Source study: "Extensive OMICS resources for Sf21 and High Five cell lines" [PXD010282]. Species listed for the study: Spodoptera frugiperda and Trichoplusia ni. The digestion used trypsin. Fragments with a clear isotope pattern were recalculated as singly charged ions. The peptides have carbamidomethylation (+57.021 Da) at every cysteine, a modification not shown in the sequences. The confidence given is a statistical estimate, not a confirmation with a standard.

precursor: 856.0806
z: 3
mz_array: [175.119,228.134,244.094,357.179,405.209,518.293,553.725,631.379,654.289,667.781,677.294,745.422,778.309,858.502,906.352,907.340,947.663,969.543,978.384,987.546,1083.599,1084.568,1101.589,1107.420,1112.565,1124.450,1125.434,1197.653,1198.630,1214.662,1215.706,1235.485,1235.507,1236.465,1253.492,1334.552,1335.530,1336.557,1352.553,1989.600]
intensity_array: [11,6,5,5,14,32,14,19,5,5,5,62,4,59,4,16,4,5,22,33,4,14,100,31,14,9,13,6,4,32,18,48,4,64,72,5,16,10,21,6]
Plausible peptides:
- QGEEVDHEAEEVLNELNLLTER, 99%
Modifications: none
Elemental formula: C107H172N30O43
Calculated mass: 2565.2195 Da
Precursor mass error: +0.2 ppm
Matched intensity: 90%
Bond coverage: 11 of 21
Observed mass: 2565.220 Da
Residues the ladder does not order: Q1-E10, T20-E21
Fragment annotation: y1 = 175.119, y3 = 405.209, y4 = 518.293, y5 = 631.379, y6 = 745.422, y7 = 858.502, y8 = 987.546, y9 = 1101.589, y10 = 1214.662, b10 = 1124.450, b11 = 1253.492, b12 = 1352.553, y8-H2O = 969.543, y9-NH3 = 1084.568, y10-NH3 = 1197.653, b7-NH3 = 778.309, b8-H2O = 906.352, b8-NH3 = 907.340, b9-NH3 = 978.384, b10-NH3 = 1107.420, b10-H2O 2+ = 553.725, b11-H2O = 1235.485, b11-NH3 = 1236.465, b12-H2O = 1334.552, b12-NH3 = 1335.530, b12-H2O 2+ = 667.781, internal-LN = 228.134, internal-NE = 244.094, internal-LNE = 357.179